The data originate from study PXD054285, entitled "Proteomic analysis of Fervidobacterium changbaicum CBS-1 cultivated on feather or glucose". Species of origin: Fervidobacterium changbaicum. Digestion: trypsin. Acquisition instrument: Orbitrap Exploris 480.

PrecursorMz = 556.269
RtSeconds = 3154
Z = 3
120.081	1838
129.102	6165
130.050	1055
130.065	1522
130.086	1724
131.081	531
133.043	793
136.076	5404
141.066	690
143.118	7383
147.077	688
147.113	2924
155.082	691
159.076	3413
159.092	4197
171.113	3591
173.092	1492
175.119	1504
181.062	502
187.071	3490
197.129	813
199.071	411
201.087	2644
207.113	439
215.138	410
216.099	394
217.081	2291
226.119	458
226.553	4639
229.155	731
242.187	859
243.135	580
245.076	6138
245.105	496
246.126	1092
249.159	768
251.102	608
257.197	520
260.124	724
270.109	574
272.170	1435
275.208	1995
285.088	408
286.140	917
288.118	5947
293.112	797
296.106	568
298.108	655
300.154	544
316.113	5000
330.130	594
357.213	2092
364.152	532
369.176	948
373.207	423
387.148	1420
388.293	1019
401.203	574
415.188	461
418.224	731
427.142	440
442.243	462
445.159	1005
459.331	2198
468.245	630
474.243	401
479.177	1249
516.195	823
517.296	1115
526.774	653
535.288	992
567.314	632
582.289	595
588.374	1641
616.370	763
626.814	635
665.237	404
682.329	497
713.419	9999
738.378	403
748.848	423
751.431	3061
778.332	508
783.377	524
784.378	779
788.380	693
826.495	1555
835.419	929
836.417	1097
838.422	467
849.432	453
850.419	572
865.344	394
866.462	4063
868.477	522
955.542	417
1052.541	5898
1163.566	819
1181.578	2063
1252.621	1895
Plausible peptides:
1. VADEAEWDYEALKK: 99%
Chemical formula: C75H111N17O26; Calculated monoisotopic mass: 1665.7886 Da; Species: Fervidobacterium changbaicum
Annotation:
147.11  y1
275.21  y2
388.29  y3
459.33  y4
588.37  y5
751.43  y6
866.46  y7
1052.54  y8
526.77  y8²⁺
1181.58  y9
1252.62  y10
626.81  y10²⁺
748.85  y12²⁺
171.11  b2
286.14  b3
129.10  y1-H2O
130.09  y1-NH3
257.20  y2-H2O
849.43  y7-NH3
1163.57  y9-H2O
582.29  y9-H2O²⁺
682.33  y11-H2O²⁺
143.12  a2
316.11  int(ADE)
330.13  int(EAE)
364.15  int(YEA)
387.15  int(ADEA)
445.16  int(DEAE)
479.18  int(DYEA)
136.08  Y immonium
159.09  W immonium